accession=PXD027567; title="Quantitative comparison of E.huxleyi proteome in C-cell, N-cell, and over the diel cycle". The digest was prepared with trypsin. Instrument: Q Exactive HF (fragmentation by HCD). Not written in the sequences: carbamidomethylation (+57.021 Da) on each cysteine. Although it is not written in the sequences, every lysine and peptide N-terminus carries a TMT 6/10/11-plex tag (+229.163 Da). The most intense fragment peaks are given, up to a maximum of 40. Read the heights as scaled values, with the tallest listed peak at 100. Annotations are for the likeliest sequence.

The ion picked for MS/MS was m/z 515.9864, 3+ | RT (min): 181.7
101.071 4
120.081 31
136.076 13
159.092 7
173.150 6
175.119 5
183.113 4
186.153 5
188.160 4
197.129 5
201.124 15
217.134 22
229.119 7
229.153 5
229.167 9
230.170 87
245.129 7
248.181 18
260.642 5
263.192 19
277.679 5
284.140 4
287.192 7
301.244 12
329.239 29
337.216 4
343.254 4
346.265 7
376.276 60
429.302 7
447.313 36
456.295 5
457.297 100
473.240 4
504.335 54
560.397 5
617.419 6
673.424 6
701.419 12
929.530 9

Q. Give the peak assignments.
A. 101.07: Q immonium; 120.08: F immonium; 201.12: int(LD-CO); 217.13: int(PF-CO); 229.12: int(LD); 230.17: tag ion; 245.13: int(PF); 301.24: a1; 329.24: b1; 376.28: y1; 429.30: a2; 447.31: y2; 457.30: b2; 473.24: int(PFLD); 504.34: y3; 617.42: y4; 673.42: a4; 701.42: b4; 929.53: b6

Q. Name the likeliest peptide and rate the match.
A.
- VQPFLDLGAK (99%)

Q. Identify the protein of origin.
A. glyceraldehyde-3-phosphate dehydrogenase (NADP(+)) (phosphorylating) (GAP1, R1FBR5), residues 115 to 124; it is shared, with other genes numbering 1.

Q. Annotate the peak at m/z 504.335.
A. The ion y3 accounts for m/z 504.335: the last 3 residues (GAK), charge 1+.

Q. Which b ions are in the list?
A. b1, b2, b4 and b6.